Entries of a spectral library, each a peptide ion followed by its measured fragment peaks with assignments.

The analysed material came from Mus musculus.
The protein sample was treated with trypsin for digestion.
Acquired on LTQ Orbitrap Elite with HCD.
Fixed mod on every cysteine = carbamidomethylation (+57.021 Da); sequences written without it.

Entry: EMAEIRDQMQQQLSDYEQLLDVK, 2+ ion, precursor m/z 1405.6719
[1397.160,10000] prec-NH3^2
[246.181,7523] y2
[1396.663,4441] prec-H2O^2
[361.208,3728] y3
[1007.539,3422] y8
[1601.737,3136] b13
[474.293,3040] y4
[845.381,2812] b7
[178.289,2803]
[1232.539,2566] b10
[1104.482,2419] b9
[1360.597,2308] b11
[1803.788,2163] b15
[147.113,2159] y1
[1488.652,2138] b12
[1176.090,2093] y19^2 iso1
[587.375,2083] y5
[156.236,1969]
[129.102,1927] y1-H2O
[1031.488,1738]
[973.973,1679]
[1209.599,1647] y10
[715.436,1494] y6
[1089.003,1436]
[736.315,1386] b12-NH3^2
[1333.618,1338]
[156.289,1333]
[1283.077,1267] b21^2
[470.263,1250] internal-QLLD
[1175.587,1071] y19^2
[156.180,1032]
[1688.778,975] b14
[1048.459,963] b17^2
[258.108,930] internal-EQ
[1388.642,903]
[973.446,887] b8
[1332.629,874] b22^2
[1389.169,861]
[1122.568,814] y9
[1169.029,787] b19^2
[698.412,774] y6-NH3
[1039.950,763] b17-NH3^2
[342.203,740] internal-LLD
[1341.635,710]
[1966.875,690] b16
[1112.469,679]
[1160.019,675] b19-H2O^2
[844.473,674] y7
[1276.133,653]
[156.252,648]
[964.419,639]
[730.351,637] b6
[421.169,626] internal-YEQ
[1274.582,622]
[1205.560,613]
[130.087,602] y1-NH3
[902.905,597]
[1342.572,595]
[1226.081,583]
[136.076,576] imm(Y)
[975.431,569] b16-NH3^2
[1237.566,564]
[762.364,558]
[1460.689,542]
Probability: 99%

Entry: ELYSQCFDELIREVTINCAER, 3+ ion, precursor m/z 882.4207
[1120.525,10000] y18^2
[136.076,8428] imm(Y)
[1012.977,7915] y16^2
[215.139,7421] a2
[178.288,6849]
[1077.507,5089] y17^2 iso1
[1202.057,4711] y19^2
[932.963,4363] y15^2
[243.134,4059] b2
[129.102,3806]
[1077.006,3309] y17^2
[859.426,2899] y14^2
[801.917,2685] y13^2
[863.403,2463] y7
[1068.498,2257] y17-NH3^2
[624.311,2225] y10^2
[120.081,2181] imm(F)
[1112.015,1683] y18-NH3^2
[1361.721,1540]
[929.991,1502]
[681.354,1381] y11^2 iso1
[159.091,1323]
[1095.041,1323]
[197.129,1318]
[1095.573,1222]
[175.120,1196] y1
[223.107,1182] internal-YS-CO
[388.187,1126] b3-H2O
[1138.574,1112]
[878.444,1074]
[762.347,1071]
[1004.469,1070] y16-NH3^2
[251.103,1065] internal-YS
[147.113,978]
[216.098,951] internal-SQ
[225.124,934] b2-H2O
[201.124,927] internal-VT
[1021.525,908]
[1078.525,908]
[874.453,873]
[712.333,852]
[965.512,844]
[680.850,842] y11^2
[1147.534,839]
[1052.524,836]
[1268.645,832]
[824.431,816]
[213.159,791]
[1057.518,785]
[967.467,780]
[233.092,773] internal-YS-H2O
[406.198,771] b3
[173.128,771] internal-VT-CO
[994.525,771]
[441.208,764]
[737.394,745] y12^2
[991.500,741]
[1105.523,739]
[249.159,708]
[475.221,706] b4-H2O
[953.957,700]
[169.133,675]
[199.180,650]
[240.136,641]
Probability: 90%

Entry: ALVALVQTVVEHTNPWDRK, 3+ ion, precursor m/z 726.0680
[947.001,10000] y16^2
[854.941,8681] y14^2
[185.128,8641] b2
[157.134,8072] a2
[284.197,7710] b3
[911.482,6492] y15^2
[996.535,6024] y17^2
[805.407,5365] y13^2
[355.234,4285] b4
[796.897,3432] y13-NH3^2
[741.377,3390] y12^2
[303.214,2173] y2
[1053.521,2037] y8
[701.374,2033] y5
[1281.630,1997] y10
[938.493,1836] y16-NH3^2
[796.404,1829] y13-H2O^2
[1182.562,1768] y9
[468.319,1727] b5
[239.176,1665]
[129.102,1618] y1-H2O
[178.280,1302]
[916.468,1283] y7
[690.854,1195] y11^2
[845.938,1172] y14-H2O^2
[171.113,1146] internal-VA
[641.320,1103] y10^2
[185.165,1100] internal-LV-CO
[228.134,1096] internal-VQ
[902.976,1086] y15-NH3^2
[788.380,1037]
[937.997,1025] y16-H2O^2
[136.076,976]
[120.081,974]
[815.422,968] y6
[858.460,899]
[440.324,869] a5
[1481.739,861] y12
[787.894,839]
[988.029,823] y17-NH3^2
[256.166,815]
[816.412,797]
[915.001,778]
[213.160,718] internal-LV
[675.408,710]
[732.862,710] y12-NH3^2
[327.239,701] a4
[859.453,674]
[147.113,670] y1
[159.092,669] imm(W)
[369.249,667]
[329.183,661] internal-VQT
[1128.565,637]
[902.475,633] y15-H2O^2
[143.118,623] internal-VA-CO
[1045.526,612]
[791.387,601]
[1381.697,600] y11 iso1
[175.119,599]
[987.532,581] y17-H2O^2
[201.124,576] internal-TV
[235.108,576]
[1380.697,569] y11
[454.304,565]
Probability: 99%

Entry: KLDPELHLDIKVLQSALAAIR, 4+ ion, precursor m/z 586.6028
[582.595,10000] prec-NH3^4 iso1
[701.421,7437]
[582.344,6692] prec-NH3^4
[129.102,6236]
[663.062,6054] y18^3
[430.277,4189] y4
[543.362,4098] y5
[120.081,3501]
[739.099,2743] y20^3
[755.970,2720] y14^2
[357.213,2639] b3
[701.738,2546]
[829.486,2511] y8
[136.076,2143]
[201.124,2126] internal-LD-CO
[571.362,2116]
[609.304,1935]
[793.385,1911]
[614.398,1835] y6
[175.119,1822] y1
[570.360,1676]
[359.241,1663] y3
[199.180,1658]
[696.391,1658] b6
[608.804,1646]
[374.139,1610]
[417.230,1502] b7^2
[568.308,1377]
[582.096,1361] prec-H2O^4
[143.118,1348]
[550.335,1320] y15^3 iso1
[577.836,1291]
[583.312,1287] b5
[830.477,1287]
[242.150,1267] internal-LQ
[765.432,1263]
[765.922,1228]
[688.398,1216]
[699.421,1206] y13^2
[229.119,1199] internal-LD
[707.383,1195]
[1059.513,1168]
[550.003,1132] y15^3
[942.553,1099]
[286.140,1096]
[892.460,1044]
[178.295,1030]
[596.338,1020]
[705.361,1015] internal-PELHLD
[303.102,1011]
[824.489,992]
[569.267,990]
[641.915,969] y12^2
[215.139,949]
[531.288,945] b9^2
[818.409,935]
[902.526,935]
[825.003,913]
[496.303,911]
[750.378,909]
[185.165,906]
[756.940,890]
[683.437,880]
[578.317,869]
Probability: 90%